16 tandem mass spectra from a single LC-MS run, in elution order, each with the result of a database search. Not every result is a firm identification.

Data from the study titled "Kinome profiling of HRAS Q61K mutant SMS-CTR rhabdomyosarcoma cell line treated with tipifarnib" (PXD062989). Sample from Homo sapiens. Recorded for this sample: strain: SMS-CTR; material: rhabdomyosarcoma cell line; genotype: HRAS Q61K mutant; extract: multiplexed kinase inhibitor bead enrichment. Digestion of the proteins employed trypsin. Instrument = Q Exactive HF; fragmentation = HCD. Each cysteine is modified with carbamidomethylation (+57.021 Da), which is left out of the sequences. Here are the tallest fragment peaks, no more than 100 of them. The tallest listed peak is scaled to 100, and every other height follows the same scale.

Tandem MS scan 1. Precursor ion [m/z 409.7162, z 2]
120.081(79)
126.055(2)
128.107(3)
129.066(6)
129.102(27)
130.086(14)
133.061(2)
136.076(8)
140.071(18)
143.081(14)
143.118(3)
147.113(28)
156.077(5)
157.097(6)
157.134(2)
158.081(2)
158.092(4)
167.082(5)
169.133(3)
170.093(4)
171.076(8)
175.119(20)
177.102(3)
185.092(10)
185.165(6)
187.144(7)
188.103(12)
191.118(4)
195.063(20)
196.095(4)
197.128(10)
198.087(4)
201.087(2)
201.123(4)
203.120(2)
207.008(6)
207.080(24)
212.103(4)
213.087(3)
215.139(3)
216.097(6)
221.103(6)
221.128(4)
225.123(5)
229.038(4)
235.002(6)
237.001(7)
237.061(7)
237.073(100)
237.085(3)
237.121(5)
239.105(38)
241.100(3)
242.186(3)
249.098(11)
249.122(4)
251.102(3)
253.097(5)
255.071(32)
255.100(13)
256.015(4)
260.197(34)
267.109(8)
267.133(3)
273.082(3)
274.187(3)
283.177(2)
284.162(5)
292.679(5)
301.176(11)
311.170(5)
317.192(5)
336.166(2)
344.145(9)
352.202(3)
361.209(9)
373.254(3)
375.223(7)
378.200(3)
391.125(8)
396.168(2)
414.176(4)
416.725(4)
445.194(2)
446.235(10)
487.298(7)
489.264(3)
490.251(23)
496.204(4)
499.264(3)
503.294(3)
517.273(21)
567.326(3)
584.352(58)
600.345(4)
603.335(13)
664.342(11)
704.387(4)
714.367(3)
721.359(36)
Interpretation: NTIDDLK
Confidence: probable, 90%
Next best: nothing close
Error: -0.4 ppm | Matched intensity: 18% | Cleavage: one end was not made by the enzyme | Order taken from the database: none
Ions assigned: y1-H2O 129.102, y1-NH3 130.086, y1 147.113, a2 188.103, b2-H2O 198.087, b2 216.097, y2-H2O 242.186, y2 260.197, b3-H2O 311.170, y3 375.223, y4 490.251, y5 603.335, y6 704.387

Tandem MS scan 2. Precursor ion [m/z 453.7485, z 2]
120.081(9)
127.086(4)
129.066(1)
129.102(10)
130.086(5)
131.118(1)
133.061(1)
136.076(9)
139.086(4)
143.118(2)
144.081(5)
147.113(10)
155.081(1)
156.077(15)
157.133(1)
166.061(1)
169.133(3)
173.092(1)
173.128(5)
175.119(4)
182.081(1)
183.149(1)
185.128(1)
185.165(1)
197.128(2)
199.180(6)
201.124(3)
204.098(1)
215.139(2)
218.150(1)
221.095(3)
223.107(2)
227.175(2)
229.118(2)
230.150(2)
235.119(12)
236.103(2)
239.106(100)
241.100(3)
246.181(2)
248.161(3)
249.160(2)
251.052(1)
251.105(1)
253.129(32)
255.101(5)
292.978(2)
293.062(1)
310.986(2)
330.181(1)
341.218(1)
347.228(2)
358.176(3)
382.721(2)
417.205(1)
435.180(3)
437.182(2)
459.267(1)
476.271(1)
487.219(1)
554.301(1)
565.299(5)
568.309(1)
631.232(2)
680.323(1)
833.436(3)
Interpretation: LLDPSYAK
Confidence: favoured, 65%
Next best: nothing close
Ions assigned: y1-H2O 129.102, y1-NH3 130.086, Y immonium 136.076, y1 147.113, a2 199.180, y2-NH3 201.124, y2 218.150, b2 227.175, y5 565.299, y6 680.323

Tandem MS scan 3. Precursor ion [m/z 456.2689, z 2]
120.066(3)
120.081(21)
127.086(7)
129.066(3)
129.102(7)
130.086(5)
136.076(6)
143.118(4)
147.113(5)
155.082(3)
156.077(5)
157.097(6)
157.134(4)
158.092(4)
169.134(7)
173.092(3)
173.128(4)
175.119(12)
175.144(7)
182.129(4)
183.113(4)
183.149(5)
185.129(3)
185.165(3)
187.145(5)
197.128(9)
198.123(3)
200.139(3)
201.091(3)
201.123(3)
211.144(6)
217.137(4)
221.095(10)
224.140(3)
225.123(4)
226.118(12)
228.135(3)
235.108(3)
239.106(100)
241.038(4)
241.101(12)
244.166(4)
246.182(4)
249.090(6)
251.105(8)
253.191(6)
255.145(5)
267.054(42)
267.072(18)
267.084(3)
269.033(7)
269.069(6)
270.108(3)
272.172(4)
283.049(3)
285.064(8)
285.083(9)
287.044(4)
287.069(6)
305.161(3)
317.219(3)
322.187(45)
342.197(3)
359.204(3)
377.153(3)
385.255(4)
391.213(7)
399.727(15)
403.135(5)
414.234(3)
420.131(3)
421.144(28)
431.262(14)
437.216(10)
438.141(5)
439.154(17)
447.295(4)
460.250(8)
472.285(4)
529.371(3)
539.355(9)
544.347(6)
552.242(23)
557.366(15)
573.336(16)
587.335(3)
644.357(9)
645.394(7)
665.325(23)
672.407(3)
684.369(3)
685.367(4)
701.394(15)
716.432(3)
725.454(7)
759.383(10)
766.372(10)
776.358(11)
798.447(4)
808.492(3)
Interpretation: LPQLTSPR
Confidence: probable, 90%
Next best: nothing close
Error: -0.4 ppm | Matched intensity: 13% | Cleavage: one end was not made by the enzyme | Order taken from the database: none
Ions assigned: y1-NH3 158.092, y1 175.119, a2 183.149, b2 211.144, y2-NH3 255.145, y2 272.172, y6-H2O^2 342.197, y3 359.204, y7-NH3^2 391.213, y7^2 399.727, y4 460.250, y5 573.336, y6-NH3 684.369, y6 701.394, y7 798.447

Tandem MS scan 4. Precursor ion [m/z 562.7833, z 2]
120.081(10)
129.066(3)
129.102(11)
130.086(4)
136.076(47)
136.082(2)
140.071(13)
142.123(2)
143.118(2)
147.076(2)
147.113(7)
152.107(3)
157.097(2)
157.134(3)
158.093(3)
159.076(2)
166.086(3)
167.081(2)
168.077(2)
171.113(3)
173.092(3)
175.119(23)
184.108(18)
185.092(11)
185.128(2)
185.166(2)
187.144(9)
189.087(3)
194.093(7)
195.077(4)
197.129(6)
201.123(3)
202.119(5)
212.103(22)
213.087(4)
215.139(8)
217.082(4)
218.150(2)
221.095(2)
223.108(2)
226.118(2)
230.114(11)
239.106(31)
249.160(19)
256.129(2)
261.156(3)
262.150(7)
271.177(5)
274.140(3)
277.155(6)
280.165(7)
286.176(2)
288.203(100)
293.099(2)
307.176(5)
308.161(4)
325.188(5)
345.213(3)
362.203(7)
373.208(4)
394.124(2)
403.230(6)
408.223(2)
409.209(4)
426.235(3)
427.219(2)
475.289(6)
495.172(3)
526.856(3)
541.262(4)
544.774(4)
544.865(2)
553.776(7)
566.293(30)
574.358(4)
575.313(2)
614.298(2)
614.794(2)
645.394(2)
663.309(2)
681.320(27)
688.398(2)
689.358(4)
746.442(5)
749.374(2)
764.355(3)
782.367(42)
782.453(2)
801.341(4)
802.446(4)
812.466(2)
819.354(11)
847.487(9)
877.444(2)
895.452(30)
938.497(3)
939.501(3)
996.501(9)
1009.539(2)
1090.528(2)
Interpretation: QTLTDYDIR
Confidence: secure, 99%
Next best: nothing close
Error: +1.0 ppm | Matched intensity: 58% | Cleavage: one end was not made by the enzyme | Order taken from the database: none
Ions assigned: Y immonium 136.076, y1-NH3 158.093, y1 175.119, int. TL-CO 187.144, int. TD-CO 189.087, int. TL-H2O 197.129, a2 202.119, b2-H2O 212.103, b2-NH3 213.087, int. TL 215.139, int. TD 217.082, b2 230.114, y2-NH3 271.177, y2 288.203, b3-H2O 325.188, int. DYD 394.124, y3 403.230, b4-H2O 426.235, b4-NH3 427.219, int. TDYD 495.172, b5-H2O 541.262, precursor-H2O^2 553.776, y4 566.293, y5-H2O 663.309, y5 681.320, y6-H2O 764.355, y6 782.367, b7-H2O 819.354, y7-H2O 877.444, y7 895.452, y8 996.501

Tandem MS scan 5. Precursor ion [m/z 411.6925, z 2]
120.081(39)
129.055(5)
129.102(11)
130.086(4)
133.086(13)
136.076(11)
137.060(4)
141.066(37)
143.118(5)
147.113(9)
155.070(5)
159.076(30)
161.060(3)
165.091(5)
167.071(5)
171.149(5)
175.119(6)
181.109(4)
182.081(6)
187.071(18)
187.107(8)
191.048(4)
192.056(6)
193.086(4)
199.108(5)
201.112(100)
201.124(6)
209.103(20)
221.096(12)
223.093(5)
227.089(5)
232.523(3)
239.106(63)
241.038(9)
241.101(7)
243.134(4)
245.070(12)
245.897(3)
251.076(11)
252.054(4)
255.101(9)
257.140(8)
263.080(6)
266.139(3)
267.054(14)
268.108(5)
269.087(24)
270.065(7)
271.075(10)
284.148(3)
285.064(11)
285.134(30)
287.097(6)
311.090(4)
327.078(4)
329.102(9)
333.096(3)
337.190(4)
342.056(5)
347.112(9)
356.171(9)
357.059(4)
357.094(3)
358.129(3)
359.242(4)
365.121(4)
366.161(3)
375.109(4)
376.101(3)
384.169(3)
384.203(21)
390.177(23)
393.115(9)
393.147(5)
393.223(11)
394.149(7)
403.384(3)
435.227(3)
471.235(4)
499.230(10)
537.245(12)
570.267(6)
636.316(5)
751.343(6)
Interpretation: ADVFHAY
Confidence: probable, 90%
Next best: nothing close
Error: -0.4 ppm | Matched intensity: 18% | Cleavage: one end was not made by the enzyme | Order taken from the database: none
Ions assigned: F immonium 120.081, Y immonium 136.076, a2 159.076, y1 182.081, b2 187.071, y3 390.177, y4 537.245, b5 570.267, y5 636.316, y6 751.343

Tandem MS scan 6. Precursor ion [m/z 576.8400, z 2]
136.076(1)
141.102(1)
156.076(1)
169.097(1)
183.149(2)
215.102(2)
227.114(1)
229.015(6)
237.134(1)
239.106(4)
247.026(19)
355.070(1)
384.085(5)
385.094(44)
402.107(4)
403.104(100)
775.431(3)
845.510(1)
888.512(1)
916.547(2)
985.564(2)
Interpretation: VHATLETLLR
Confidence: uncertain, 55%
Next best: nothing close
Ions assigned: b2 237.134, y7 845.510, y8 916.547

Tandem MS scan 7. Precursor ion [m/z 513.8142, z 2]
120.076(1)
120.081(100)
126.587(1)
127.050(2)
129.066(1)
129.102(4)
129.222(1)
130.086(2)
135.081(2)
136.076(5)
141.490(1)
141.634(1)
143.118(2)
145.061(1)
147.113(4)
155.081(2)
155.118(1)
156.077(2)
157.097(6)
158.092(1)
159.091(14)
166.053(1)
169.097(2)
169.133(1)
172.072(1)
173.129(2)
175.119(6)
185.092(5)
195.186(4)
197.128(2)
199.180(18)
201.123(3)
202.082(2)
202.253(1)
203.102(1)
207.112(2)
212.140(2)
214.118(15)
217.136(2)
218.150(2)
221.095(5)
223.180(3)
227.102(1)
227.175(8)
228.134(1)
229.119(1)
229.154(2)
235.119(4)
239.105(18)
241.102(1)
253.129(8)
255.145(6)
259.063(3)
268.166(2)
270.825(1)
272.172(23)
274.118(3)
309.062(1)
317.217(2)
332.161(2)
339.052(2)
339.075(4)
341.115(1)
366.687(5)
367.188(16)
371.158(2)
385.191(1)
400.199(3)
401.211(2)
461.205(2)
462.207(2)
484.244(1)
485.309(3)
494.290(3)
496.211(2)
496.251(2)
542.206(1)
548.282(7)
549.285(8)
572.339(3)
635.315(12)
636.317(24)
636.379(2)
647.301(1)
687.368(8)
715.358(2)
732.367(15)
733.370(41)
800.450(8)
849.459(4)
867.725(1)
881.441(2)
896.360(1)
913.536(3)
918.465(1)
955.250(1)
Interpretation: LLLDSPAVAK
Confidence: probable, 90%
Next best: nothing close
Error: +1.7 ppm | Matched intensity: 13% | Cleavage: one end was not made by the enzyme | Order taken from the database: P6-A7
Ions assigned: y1-H2O 129.102, y1-NH3 130.086, y1 147.113, a2 199.180, y2-NH3 201.123, y2 218.150, b2 227.175, y3 317.217, y5 485.309, y6 572.339, y7 687.368, y8 800.450, y9 913.536

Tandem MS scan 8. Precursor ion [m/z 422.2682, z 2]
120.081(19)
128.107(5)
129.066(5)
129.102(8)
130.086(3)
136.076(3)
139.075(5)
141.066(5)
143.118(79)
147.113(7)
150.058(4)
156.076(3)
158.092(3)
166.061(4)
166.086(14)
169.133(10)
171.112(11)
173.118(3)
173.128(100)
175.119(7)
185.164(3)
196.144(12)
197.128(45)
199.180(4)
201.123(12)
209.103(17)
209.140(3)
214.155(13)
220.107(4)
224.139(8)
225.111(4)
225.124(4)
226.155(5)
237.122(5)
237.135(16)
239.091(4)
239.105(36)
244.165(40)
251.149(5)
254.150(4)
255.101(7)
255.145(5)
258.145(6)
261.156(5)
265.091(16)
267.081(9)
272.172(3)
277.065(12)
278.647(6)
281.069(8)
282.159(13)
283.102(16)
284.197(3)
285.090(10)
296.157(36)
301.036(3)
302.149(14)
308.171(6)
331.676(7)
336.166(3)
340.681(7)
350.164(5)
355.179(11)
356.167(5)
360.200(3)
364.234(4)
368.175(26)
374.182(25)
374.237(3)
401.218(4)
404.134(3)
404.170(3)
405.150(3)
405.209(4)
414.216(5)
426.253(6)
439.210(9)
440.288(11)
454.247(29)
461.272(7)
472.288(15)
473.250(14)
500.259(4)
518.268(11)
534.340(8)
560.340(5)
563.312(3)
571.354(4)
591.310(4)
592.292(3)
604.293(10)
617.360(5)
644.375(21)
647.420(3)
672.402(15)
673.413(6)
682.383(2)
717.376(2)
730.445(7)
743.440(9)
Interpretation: LGLVSLGGK
Confidence: probable, 90%
Next best: nothing close
Error: -0.8 ppm | Matched intensity: 13% | Cleavage: one end was not made by the enzyme | Order taken from the database: none
Ions assigned: y1-H2O 129.102, y1-NH3 130.086, a2 143.118, y1 147.113, b2 171.112, y3 261.156, b3 284.197, y4 374.237, y5 461.272, y6 560.340, y8 730.445

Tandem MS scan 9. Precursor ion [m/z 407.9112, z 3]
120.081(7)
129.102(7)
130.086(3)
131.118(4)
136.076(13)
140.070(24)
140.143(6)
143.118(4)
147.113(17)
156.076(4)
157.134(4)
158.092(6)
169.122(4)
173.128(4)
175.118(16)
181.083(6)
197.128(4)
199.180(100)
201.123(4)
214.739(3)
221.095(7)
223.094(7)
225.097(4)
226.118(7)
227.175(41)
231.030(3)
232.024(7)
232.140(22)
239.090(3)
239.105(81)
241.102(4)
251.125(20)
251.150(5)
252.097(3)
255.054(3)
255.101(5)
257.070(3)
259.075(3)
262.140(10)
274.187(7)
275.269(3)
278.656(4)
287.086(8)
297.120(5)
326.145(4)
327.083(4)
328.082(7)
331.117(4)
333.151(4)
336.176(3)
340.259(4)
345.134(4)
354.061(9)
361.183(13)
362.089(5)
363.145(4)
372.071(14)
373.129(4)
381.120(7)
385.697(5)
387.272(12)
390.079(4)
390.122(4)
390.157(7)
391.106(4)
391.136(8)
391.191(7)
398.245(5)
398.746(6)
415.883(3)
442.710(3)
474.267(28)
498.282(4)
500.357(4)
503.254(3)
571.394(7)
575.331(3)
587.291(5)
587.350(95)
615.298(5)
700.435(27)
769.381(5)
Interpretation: LIILHQLEDK
Confidence: uncertain, 50%
Next best: nothing close
Ions assigned: y1-H2O 129.102, y1-NH3 130.086, y1 147.113, a2 199.180, b2 227.175, y2 262.140, b3 340.259, y8^2 498.282, y5-NH3 615.298, y6 769.381

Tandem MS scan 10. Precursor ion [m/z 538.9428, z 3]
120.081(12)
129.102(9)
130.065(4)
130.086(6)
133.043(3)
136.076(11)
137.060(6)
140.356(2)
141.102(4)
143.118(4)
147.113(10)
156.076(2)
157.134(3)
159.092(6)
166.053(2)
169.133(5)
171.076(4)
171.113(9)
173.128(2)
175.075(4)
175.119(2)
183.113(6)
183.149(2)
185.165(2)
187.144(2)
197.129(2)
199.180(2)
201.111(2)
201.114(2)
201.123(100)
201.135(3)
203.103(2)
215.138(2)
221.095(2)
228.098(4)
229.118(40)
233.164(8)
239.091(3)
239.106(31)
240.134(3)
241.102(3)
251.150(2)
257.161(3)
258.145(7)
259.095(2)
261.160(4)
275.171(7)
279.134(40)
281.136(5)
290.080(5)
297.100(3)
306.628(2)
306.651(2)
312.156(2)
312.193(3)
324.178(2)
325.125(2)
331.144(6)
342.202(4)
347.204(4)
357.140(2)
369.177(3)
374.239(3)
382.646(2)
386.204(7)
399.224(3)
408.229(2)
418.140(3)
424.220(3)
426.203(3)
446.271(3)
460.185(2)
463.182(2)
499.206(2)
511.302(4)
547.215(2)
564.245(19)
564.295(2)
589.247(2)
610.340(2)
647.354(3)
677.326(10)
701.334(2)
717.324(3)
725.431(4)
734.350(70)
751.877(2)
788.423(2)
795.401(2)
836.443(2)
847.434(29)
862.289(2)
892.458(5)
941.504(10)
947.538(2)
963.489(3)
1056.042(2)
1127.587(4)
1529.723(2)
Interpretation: IGSTEWSETLHNLK
Confidence: probable, 90%
Next best: nothing close
Error: +1.0 ppm | Matched intensity: 12% | Cleavage: one end was not made by the enzyme | Order taken from the database: I1-G2, T4-E5, S7-E8, T9-L10, N12-L13
Ions assigned: y1-H2O 129.102, y1-NH3 130.086, a2 143.118, y1 147.113, W immonium 159.092, b2 171.113, b3-H2O 240.134, b3 258.145, y3 374.239, y4 511.302, y9^2 564.295, y6 725.431, y8 941.504, y9 1127.587

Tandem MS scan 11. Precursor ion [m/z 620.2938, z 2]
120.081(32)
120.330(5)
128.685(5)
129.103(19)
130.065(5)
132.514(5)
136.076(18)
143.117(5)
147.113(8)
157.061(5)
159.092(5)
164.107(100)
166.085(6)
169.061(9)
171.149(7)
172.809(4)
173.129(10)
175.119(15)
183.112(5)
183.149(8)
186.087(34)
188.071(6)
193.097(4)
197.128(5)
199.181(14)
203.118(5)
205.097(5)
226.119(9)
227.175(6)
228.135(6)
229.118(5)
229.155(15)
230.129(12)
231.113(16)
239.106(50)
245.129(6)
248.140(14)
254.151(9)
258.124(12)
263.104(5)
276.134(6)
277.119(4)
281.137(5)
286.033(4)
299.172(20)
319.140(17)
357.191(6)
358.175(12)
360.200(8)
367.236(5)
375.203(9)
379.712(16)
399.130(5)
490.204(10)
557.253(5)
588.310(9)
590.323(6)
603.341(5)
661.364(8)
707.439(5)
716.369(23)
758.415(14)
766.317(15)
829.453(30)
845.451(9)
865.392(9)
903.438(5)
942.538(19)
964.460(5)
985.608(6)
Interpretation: QFVVFEGNHY
Confidence: secure, 99%
Next best: nothing close
Error: +0.8 ppm | Matched intensity: 21% | Cleavage: one end was not made by the enzyme | Order taken from the database: Q1-F2, F5-E6, G7-N8, H9-Y10
Ions assigned: F immonium 120.081, Y immonium 136.076, a2 248.140, b2-H2O 258.124, b2 276.134, y2 319.140, b3-H2O 357.191, b3-NH3 358.175, b3 375.203, y4 490.204, y6 766.317, y7 865.392, b8-H2O 903.438, y8 964.460

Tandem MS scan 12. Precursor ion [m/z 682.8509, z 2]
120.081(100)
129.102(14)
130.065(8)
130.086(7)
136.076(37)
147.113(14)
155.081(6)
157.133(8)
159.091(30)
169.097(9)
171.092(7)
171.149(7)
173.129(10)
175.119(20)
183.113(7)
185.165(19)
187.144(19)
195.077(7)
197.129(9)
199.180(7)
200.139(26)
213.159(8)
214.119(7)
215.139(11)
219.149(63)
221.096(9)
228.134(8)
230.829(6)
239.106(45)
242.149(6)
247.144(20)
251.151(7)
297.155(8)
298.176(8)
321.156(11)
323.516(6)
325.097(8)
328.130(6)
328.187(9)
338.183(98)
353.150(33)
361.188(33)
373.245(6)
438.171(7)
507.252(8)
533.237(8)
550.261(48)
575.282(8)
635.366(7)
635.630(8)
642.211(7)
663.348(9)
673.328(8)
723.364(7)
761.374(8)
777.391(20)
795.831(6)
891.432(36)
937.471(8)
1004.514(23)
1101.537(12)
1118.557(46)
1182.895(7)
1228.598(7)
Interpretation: FVNLNNIPDYR
Confidence: secure, 99%
Next best: nothing close
Error: -0.9 ppm | Matched intensity: 57% | Cleavage: one end was not made by the enzyme | Order taken from the database: F1-V2, P8-D9
Ions assigned: F immonium 120.081, Y immonium 136.076, y1 175.119, int. NL-CO 200.139, int. VN 214.119, a2 219.149, int. NL 228.134, b2 247.144, y2-NH3 321.156, y2 338.183, b3 361.188, y4-NH3 533.237, y4 550.261, y5 663.348, y6 777.391, y7 891.432, y8 1004.514, y9-NH3 1101.537, y9 1118.557

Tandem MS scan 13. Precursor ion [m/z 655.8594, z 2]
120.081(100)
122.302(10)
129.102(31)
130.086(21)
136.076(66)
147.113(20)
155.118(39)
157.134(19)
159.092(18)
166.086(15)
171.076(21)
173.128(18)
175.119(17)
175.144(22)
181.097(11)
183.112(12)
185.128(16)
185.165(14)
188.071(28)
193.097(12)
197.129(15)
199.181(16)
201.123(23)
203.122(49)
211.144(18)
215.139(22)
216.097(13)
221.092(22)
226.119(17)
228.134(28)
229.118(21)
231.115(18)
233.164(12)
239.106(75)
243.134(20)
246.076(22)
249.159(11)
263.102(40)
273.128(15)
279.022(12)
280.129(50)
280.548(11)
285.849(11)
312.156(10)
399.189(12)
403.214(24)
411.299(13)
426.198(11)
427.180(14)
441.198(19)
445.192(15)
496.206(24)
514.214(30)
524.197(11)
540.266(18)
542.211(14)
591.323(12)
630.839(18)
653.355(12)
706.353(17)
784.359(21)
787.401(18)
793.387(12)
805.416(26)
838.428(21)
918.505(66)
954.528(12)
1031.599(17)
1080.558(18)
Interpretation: KHPEVDVLINF
Confidence: secure, 99%
Next best: nothing close
Error: +0.9 ppm | Matched intensity: 28% | Cleavage: one end was not made by the enzyme | Order taken from the database: K1-V5
Ions assigned: F immonium 120.081, y1 166.086, y2-NH3 263.102, y2 280.129, b7^2 403.214, int. PEVD 441.198, int. PEVDV 540.266, b5 591.323, int. PEVDVL 653.355, b6 706.353, b7-H2O 787.401, b7 805.416, b8 918.505, b9 1031.599

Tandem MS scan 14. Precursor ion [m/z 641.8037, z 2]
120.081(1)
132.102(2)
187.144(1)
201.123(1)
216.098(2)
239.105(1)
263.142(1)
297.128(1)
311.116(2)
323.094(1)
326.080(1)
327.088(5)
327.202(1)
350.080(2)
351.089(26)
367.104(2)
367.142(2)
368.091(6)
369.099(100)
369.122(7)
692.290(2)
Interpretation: LSDFNDITNML
Confidence: probable, 90%
Next best: nothing close
Error: +1.4 ppm | Matched intensity: 4% | Cleavage: one end was not made by the enzyme | Order taken from the database: L1-S2, D3-D6, I7-N9
Ions assigned: F immonium 120.081, y1 132.102, b2 201.123, y2 263.142, b6 692.290

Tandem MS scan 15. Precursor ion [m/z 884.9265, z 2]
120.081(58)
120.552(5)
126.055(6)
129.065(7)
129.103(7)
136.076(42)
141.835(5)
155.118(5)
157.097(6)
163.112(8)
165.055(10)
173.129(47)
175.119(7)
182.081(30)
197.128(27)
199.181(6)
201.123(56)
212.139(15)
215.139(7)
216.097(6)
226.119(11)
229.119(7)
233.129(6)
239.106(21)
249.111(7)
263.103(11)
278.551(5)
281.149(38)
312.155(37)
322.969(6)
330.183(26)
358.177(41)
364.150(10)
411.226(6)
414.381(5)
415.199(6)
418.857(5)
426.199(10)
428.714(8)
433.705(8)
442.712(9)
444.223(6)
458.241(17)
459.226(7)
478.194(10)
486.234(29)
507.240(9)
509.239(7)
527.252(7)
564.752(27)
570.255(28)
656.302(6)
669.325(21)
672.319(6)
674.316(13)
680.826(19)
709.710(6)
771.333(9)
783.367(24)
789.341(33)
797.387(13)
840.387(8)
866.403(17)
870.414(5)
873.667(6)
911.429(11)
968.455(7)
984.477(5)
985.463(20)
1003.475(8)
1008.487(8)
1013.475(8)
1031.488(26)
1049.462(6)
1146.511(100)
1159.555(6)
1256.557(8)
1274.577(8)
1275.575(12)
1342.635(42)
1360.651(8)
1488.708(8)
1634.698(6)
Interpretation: GAPPYPDVNTFDITVY
Confidence: secure, 99%
Next best: nothing close
Error: +1.6 ppm | Matched intensity: 37% | Cleavage: one end was not made by the enzyme | Order taken from the database: G1-A2, P4-Y5, P6-V8, T10-F11, I13-T14
Ions assigned: F immonium 120.081, b2 129.065, Y immonium 136.076, y1 182.081, b3 226.119, y2 281.149, int. PDV 312.155, int. PPY 358.177, int. TFD 364.150, int. PDVN 426.199, a5 458.241, int. NTFD 478.194, b5 486.234, int. PPYPD 570.255, int. PPYPDV 669.325, int. PDVNTF 674.316, b8 797.387, b9 911.429, b11 1159.555, b12-H2O 1256.557, b12 1274.577, b12 isotope 1275.575, b14 1488.708

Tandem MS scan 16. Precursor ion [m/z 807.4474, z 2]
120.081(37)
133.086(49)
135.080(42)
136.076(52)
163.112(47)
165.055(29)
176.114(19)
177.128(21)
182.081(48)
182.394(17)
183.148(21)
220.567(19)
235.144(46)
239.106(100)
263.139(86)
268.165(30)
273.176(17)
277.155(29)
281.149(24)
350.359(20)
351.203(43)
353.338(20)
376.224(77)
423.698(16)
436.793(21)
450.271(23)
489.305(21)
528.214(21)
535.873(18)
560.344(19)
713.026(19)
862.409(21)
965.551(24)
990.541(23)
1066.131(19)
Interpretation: VYLILEYAPLGTVY
Confidence: probable, 90%
Next best: nothing close
Error: +3.1 ppm | Matched intensity: 34% | Cleavage: one end was not made by the enzyme | Order taken from the database: V1-Y2, L5-T12
Ions assigned: Y immonium 136.076, y1 182.081, a2 235.144, b2 263.139, int. PLG 268.165, y2 281.149, b3 376.224, b4 489.305